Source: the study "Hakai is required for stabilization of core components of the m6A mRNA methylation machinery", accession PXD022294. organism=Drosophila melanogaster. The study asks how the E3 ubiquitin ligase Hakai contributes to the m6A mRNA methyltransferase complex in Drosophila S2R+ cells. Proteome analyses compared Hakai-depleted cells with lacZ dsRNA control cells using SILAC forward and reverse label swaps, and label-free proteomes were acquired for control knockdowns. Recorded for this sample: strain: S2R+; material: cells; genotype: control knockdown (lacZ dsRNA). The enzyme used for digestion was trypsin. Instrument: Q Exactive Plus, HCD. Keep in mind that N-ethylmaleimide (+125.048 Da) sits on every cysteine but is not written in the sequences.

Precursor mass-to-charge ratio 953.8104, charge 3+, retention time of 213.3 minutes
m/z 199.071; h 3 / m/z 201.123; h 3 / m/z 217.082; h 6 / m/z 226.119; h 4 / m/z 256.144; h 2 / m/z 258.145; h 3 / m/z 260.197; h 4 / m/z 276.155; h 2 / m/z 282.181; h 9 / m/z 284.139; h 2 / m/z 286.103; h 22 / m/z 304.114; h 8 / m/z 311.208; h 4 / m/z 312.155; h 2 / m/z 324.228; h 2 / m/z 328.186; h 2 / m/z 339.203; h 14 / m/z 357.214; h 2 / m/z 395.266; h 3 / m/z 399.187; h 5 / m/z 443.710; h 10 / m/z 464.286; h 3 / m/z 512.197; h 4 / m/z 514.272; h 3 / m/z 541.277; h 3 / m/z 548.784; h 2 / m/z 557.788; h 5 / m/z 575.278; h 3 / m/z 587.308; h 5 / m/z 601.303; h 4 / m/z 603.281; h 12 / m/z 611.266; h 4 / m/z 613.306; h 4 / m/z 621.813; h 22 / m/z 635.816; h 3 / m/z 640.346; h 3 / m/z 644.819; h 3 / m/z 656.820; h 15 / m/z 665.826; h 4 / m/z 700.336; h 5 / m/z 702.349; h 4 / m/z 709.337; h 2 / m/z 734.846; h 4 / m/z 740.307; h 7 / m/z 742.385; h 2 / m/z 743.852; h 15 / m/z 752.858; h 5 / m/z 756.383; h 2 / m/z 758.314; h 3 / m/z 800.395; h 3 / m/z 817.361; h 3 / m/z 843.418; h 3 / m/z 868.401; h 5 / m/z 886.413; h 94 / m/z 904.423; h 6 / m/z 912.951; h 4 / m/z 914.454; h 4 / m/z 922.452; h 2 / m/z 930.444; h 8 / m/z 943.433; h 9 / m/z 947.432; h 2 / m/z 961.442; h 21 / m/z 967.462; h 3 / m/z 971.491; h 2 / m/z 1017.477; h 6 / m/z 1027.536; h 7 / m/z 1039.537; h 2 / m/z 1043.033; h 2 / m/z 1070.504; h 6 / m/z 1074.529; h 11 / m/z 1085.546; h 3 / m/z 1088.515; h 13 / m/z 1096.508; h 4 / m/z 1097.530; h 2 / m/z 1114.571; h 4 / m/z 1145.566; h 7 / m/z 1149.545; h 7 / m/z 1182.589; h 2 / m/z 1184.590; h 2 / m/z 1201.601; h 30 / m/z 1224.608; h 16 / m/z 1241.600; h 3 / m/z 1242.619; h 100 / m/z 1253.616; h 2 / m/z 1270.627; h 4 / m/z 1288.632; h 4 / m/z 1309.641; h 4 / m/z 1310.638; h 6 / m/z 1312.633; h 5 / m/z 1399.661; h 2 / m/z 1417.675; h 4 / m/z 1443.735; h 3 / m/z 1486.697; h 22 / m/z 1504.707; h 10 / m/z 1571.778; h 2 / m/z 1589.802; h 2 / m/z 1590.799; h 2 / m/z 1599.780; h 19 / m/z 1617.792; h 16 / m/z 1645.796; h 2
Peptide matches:
* SSPFFNHLSAISESIPALGW(ox)VCVEK	90%
Mods: oxidation on W20; Formula: C131H195N31O39S; Cleavages seen: 16 of 24; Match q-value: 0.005; Organism: Drosophila melanogaster; Stretches of unproven order: S1-H7, C22-V23, E24-K25
Explained peaks:
- 199.071: int SE-H2O
- 201.123: int LS
- 217.082: int SE
- 258.145: y2-H2O
- 276.155: y2
- 282.181: int IPA
- 286.103: int SES-H2O
- 304.114: int SES
- 339.203: int PALG
- 357.214: y3-H2O
- 395.266: int IPAL
- 443.710: y6-H2O^2
- 541.277: int PALGW(ox)
- 601.303: b11^2
- 603.281: y4
- 621.813: y10^2
- 635.816: b12-H2O^2
- 640.346: int PALGW(ox)V
- 644.819: b12^2
- 700.336: b13-H2O^2
- 702.349: y5
- 709.337: b13^2
- 743.852: b14-H2O^2
- 752.858: b14^2
- 756.383: int PFFNHL
- 800.395: b15-H2O^2
- 817.361: b7
- 886.413: y6-H2O
- 904.423: y6
- 930.444: b8
- 943.433: y7-H2O
- 961.442: y7
- 1017.477: b9
- 1070.504: b10-H2O
- 1074.529: y8
- 1088.515: b10
- 1145.566: y9
- 1201.601: b11
- 1224.608: y10-H2O
- 1242.619: y10
- 1270.627: b12-H2O
- 1288.632: b12
- 1399.661: b13-H2O
- 1417.675: b13
- 1486.697: b14-H2O
- 1504.707: b14
- 1571.778: y13
- 1589.802: a15
- 1590.799: a15 isotope
- 1599.780: b15-H2O
- 1617.792: b15